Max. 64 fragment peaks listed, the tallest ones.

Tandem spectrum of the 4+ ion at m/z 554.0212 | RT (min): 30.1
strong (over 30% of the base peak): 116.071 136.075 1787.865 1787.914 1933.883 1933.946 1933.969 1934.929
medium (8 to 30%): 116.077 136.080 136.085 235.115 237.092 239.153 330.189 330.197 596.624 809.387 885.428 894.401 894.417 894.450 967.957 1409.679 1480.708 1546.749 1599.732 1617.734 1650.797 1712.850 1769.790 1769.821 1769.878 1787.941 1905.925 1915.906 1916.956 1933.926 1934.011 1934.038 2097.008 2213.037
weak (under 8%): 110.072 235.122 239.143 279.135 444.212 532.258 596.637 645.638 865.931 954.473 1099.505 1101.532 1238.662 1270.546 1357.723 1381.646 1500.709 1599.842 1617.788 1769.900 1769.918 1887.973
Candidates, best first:
* HPISDHEATLRCWALGFYP [50%]
* HPLSDHEATLRCWALGFYP [50%]
The I/L forms fit the peaks equally well.
Annotation for the first candidate:
H immonium	110.072
y1	116.071
Y immonium	136.075
b2	235.122
y2	279.135
b3-H2O	330.189
b8²⁺	444.212
b5-H2O	532.258
b16³⁺	596.624
b17³⁺	645.638
b14²⁺	809.387
b15²⁺	865.931
b16-H2O²⁺	885.428
b16²⁺	894.450
b17²⁺	967.957
b10	1101.532
b13	1546.749
b14-H2O	1599.732
b14	1617.734
b15-H2O	1712.850
b16-H2O	1769.878
b16	1787.865
b17-H2O	1916.956
b17	1934.929

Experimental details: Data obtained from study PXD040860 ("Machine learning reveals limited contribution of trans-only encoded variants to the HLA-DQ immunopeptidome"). Sample source (organism): Homo sapiens. Conditions of this sample: run type: fraction series; strain: IHW09093; material: HLA-homozygous B lymphoblastoid cells; medium: RPMI with 15% fetal bovine serum and sodium pyruvate; extract: HLA-DQ-bound peptides (SPVL3 antibody affinity eluate); fraction: RP-HPLC fraction 26. The samples were not digested with a protease. Instrument = TripleTOF 5600.